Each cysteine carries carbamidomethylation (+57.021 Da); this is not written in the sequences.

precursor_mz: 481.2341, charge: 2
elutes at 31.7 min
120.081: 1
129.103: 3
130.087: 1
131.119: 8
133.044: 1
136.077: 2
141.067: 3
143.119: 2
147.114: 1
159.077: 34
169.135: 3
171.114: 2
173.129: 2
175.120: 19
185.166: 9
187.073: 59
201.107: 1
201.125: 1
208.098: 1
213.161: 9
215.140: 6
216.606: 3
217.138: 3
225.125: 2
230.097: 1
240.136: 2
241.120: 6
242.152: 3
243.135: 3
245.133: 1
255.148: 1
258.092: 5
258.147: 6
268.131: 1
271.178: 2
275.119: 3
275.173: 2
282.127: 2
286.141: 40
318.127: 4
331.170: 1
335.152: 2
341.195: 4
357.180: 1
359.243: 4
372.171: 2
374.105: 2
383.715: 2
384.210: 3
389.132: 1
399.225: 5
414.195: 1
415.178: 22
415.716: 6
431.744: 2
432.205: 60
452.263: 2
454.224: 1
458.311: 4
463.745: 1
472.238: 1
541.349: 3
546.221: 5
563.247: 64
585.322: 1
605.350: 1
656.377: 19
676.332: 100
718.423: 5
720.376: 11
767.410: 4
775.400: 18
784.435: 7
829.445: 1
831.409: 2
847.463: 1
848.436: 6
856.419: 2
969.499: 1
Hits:
#1 DAVLMPCR (secure)
Theoretical neutral mass: 960.4521 Da | Precursor error: +1.6 ppm | Matched intensity: 75% | Bond coverage: 6 of 7 | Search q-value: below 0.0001 | Precursor neutral mass: 960.454 Da | Order not fixed by the main ion series: D1-A2
Marked peaks:
133.044 → Imm-C(cam)
143.119 → internal AV-CO
159.077 → a2
171.114 → internal AV
175.120 → y1
185.166 → internal VL-CO
187.073 → b2
213.161 → internal VL
217.138 → internal LM-CO
230.097 → internal PC-CO
245.133 → internal LM
258.092 → internal PC
258.147 → a3
268.131 → b3-H2O
282.127 → y4^2+
286.141 → b3
318.127 → y2-NH3
335.152 → y2
389.132 → internal MPC
399.225 → b4
414.195 → y3-H2O
415.178 → y3-NH3
432.205 → y3
546.221 → y4-NH3
563.247 → y4
676.332 → y5
775.400 → y6

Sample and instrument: Protein digestion was performed with trypsin. The instrument in this experiment was Orbitrap Exploris 480; ions were fragmented by HCD.